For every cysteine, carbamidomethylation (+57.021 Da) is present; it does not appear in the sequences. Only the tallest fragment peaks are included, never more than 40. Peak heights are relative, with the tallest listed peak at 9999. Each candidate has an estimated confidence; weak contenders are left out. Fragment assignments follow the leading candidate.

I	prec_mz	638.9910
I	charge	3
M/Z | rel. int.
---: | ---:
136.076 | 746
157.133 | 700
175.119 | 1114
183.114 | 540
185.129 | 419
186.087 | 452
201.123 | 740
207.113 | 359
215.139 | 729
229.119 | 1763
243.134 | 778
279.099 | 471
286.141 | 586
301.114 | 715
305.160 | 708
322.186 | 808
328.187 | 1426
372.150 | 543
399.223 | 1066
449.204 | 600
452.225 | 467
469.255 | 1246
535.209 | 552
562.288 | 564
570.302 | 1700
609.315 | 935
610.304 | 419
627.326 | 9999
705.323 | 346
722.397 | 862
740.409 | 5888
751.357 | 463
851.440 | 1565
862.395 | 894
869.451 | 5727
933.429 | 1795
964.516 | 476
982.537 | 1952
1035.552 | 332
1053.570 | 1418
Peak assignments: 175.119 y1 +R, 322.186 y2 +F, 469.255 y3 +F, 570.302 y4 +T, 627.326 y5 +G, 740.409 y6 +L, 869.451 y7 +E, 982.537 y8 +L, 1053.570 y9 +A, 229.119 b2 +LD, 328.187 b3 +V, 399.223 b4 +A, 562.288 b5 +Y, 862.395 b8 +DGQ, 933.429 b9 +A, 305.160 y2-NH3, 452.225 y3-NH3, 609.315 y5-H2O, 610.304 y5-NH3, 722.397 y6-H2O, 851.440 y7-H2O, 201.123 a2, 157.133 internal AL-CO, 185.129 internal AL, 186.087 internal GQ, 215.139 internal LE-CO, 243.134 internal LE, 279.099 internal YD, 286.141 internal DVA, 301.114 internal DGQ, 372.150 internal DGQA, 449.204 internal DVAY, 136.076 imm(Y)
Match: LDVAYDGQALELGTFFR
Estimated probability: 0.99
Modifications: none
Molecular formula: C88H131N21O27
Calculated monoisotopic mass: 1913.9523 Da
Mass error: -0.6 ppm
Matched intensity: 94%
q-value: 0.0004
Protein match: Phosphatidylethanolamine-binding protein (BJF96_g6221, A0A2J8FCZ7)
Neutral mass: 1913.951 Da

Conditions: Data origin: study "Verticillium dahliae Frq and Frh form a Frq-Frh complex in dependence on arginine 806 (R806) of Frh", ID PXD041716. Sample species: Verticillium dahliae JR2. Sample details: strain: JR2; material: mycelium; medium: simulated xylem medium; time: 2 days; extract: GFP pull-down eluate. Protease: trypsin. The peptides were measured on Q Exactive HF. Where isotope peaks gave a fragment's charge, it was converted to its singly charged m/z.